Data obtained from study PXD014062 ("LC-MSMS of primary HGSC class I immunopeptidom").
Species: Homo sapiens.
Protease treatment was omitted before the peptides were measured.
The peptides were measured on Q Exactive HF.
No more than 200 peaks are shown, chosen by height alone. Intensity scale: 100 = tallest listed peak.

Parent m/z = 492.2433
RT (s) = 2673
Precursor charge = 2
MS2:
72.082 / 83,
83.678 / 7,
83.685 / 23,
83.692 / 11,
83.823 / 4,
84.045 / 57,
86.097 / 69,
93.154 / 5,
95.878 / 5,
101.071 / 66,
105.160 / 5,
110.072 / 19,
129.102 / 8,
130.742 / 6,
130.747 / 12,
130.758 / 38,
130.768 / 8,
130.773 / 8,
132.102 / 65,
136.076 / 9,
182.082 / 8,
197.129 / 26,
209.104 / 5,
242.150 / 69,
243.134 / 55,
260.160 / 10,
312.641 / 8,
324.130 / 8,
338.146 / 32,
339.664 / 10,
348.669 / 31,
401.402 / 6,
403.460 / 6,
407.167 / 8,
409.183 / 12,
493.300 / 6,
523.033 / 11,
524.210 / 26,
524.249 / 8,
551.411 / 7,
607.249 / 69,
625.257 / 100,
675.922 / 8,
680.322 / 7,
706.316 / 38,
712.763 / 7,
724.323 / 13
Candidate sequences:
- AEHADTVQL: 0.99
Monoisotopic mass: 982.4720 Da
Source protein: Gamma-tubulin complex component 2 (TUBGCP2, Q9BSJ2)
Location: 806-814
Residues the ladder does not order: A1-H3
Peak labels: 72.082 is imm. V; 84.045 is imm. E-H2O; 86.097 is imm. L/I; 101.071 is imm. Q; 110.072 is imm. H; 132.102 is y1; 209.104 is internal-HA; 242.150 is y2-H2O; 243.134 is y2-NH3; 260.160 is y2; 324.130 is internal-HAD; 338.146 is b3; 409.183 is b4; 524.210 is b5; 607.249 is b6-H2O; 625.257 is b6; 706.316 is b7-H2O; 724.323 is b7